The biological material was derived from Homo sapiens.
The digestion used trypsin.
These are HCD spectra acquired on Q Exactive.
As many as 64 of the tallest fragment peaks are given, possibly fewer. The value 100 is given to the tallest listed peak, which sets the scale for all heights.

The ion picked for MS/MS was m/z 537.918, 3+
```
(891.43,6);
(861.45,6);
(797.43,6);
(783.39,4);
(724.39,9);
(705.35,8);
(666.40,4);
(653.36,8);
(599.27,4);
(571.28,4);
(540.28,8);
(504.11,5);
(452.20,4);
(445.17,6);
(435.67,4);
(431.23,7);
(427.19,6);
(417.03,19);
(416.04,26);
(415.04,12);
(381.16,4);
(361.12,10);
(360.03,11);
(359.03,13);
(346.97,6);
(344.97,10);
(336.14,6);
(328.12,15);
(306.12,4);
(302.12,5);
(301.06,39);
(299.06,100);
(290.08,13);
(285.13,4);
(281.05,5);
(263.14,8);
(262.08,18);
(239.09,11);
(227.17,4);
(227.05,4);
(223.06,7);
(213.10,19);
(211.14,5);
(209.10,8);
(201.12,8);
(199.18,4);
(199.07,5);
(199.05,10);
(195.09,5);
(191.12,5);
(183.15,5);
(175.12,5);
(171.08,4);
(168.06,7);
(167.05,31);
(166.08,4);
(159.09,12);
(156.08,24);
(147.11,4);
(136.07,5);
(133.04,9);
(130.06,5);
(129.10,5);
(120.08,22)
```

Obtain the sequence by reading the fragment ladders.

The precursor's neutral mass is 1610.732 Da, given m/z 537.918 and charge 3+.

y ladder from the C-terminus, baseline water + proton = 19.018:
y1 156.08: +137.06 = H
y2 213.10: +57.02 = G
y3 328.12: +115.02 = D
y4 427.19: +99.07 = V
y5 540.28: +113.09 = L/I
y6 653.36: +113.08 = L/I
y7 724.39: +71.03 = A
y8 861.45: +137.06 = H
Going from the last y ion to the whole peptide (MH+): 750.29 = an open gap

In the b series, reading runs from the N-terminus and begins at a proton (1.007):
b2 290.08: +289.07 = perhaps C(+57.02) + E (order unknown)
b3 361.12: +71.04 = A

Given the precursor mass, the b ion at 361.12 and the y ion at 861.45 break bonds that are 390.18 apart: an open gap

Together the steps give <289.07>A<390.18>HALLVDGH, with each open stretch written as its mass. L = Leu or Ile.

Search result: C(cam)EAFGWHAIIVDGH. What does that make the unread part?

Gap 289.07 -> C(cam)E (289.073)
Gap 390.18 -> FGW (390.169)
Peptide mass: 1610.730 Da (calculated).

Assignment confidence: 0.99
Assignments: {"y1": 156.08, "imm F": 120.08, "y2": 213.10, "a2": 262.08, "y3": 328.12, "b2": 290.08, "imm W": 159.09, "b3": 361.12, "y7": 724.39, "a1": 133.04, "y5": 540.28, "y6": 653.36, "y8²⁺": 431.23, "y8": 861.45, "y4": 427.19, "y2-H2O": 195.09, "int(GWHA)": 452.20, "int(GWH)": 381.16, "b7-H2O²⁺": 435.67}